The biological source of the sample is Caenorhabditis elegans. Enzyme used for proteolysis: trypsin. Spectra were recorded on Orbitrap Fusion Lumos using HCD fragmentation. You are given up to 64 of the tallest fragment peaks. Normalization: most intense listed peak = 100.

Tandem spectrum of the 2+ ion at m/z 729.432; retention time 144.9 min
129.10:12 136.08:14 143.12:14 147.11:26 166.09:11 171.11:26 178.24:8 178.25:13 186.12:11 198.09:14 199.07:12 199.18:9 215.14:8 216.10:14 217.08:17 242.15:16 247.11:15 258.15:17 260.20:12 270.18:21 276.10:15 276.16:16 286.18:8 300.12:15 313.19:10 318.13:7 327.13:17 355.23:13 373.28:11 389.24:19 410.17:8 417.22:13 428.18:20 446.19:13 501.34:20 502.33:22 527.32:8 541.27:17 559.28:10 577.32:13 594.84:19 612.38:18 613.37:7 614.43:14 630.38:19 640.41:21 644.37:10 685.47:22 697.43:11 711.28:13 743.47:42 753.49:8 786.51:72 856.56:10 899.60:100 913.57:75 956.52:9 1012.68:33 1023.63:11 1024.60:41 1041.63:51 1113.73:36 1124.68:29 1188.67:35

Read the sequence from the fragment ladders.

Precursor m/z 729.432 at 2+ works out to 1456.849 Da neutral mass.

y ions, from the C-terminus, starting at water plus a proton (19.018):
y1 147.11: +128.09 = K
y2 260.20: +113.09 = L/I
y3 373.28: +113.08 = L/I
y4 501.34: +128.06 = Q
y5 614.43: +113.09 = L/I
y6 685.47: +71.04 = A
y7 786.51: +101.04 = T
y8 899.60: +113.09 = L/I
y9 1012.68: +113.08 = L/I
y10 1113.73: +101.05 = T
From the final y ion to the full peptide (MH+): 344.13 = an open gap

Reading the b ions from the N-terminus, with a proton (1.007) as the start:
b ion 216.10: +215.09 = a gap that fits N + T, or Q + S (order open)
b ion 446.19: +230.09 = a gap that fits E + T, or M + V (order open)
b ion 559.28: +113.09 = L/I

Between the cleavages of b 216.10 and y 1113.73, by the precursor mass: 129.03 = E

Sequence with mass gaps: {215.09}ETLLTALQLLK. Leu and Ile weigh the same, so both are written L.

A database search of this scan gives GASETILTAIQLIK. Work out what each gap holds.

- GAS: calculated 215.091, observed 215.09
Total: 1456.850 Da calculated, 1456.849 Da from the precursor.

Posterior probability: 0.99
Interpreted peaks:
147.11 → y1
260.20 → y2
373.28 → y3
501.34 → y4
614.43 → y5
685.47 → y6
786.51 → y7
899.60 → y8
1012.68 → y9
1113.73 → y10
216.10 → b3
446.19 → b5
559.28 → b6
129.10 → y1-H2O
613.37 → y11-NH3(2+)
198.09 → b3-H2O
327.13 → b4-H2O
428.18 → b5-H2O
541.27 → b6-H2O
286.18 → internal LTA
300.12 → internal SET-H2O
313.19 → internal AIQ
318.13 → internal SET
355.23 → internal IQL